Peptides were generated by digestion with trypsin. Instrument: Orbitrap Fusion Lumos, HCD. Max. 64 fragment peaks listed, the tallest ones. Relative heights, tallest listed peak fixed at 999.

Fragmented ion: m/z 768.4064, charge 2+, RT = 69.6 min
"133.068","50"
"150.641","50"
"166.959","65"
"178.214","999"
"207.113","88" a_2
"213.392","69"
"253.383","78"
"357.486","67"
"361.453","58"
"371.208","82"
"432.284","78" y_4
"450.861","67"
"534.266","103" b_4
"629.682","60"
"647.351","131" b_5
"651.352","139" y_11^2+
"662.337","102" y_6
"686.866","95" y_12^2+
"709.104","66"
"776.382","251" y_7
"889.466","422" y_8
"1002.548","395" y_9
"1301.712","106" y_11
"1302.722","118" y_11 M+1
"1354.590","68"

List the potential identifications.
YAGK[GG]ILNDDTALK (99%)

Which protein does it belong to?
UV excision repair protein RAD23 homolog B (RAD23B, P54727), residues 48 to 60.

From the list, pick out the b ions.
b4 and b5.

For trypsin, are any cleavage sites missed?
No site was missed.